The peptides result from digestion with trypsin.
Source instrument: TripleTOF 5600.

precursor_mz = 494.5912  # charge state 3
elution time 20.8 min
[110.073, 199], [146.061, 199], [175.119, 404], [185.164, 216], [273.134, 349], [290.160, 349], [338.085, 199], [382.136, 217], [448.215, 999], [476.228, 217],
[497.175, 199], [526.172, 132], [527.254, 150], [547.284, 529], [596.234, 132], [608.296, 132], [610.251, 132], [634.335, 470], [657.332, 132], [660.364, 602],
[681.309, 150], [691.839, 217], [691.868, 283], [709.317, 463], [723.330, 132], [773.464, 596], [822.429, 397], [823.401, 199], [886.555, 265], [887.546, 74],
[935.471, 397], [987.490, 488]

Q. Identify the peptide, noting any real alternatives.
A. VDDEHLLLVASDR
Reliability: almost certain, 99%

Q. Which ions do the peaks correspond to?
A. 175.12 (y_1+ +R), 448.22 (y_4+ +ASD), 547.28 (y_5+ +V), 660.36 (y_6+ +L), 773.46 (y_7+ +L), 634.34 (y_11++), 691.84 (y_12++ +D), 596.23 (b_5+), 709.32 (b_6+ +L), 935.47 (b_8+ +LL), 382.14 (int DEH), 110.07 (Imm-H)

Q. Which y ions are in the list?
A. y1, y4, y5, y6, y7, y11 and y12.

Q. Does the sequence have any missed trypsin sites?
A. Zero.

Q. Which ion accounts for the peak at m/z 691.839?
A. The peak at m/z 691.839 is the ion y_12++, which here means the last 12 residues (DDEHLLLVASDR), charge 2+.

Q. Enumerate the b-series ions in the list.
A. b5, b6 and b8.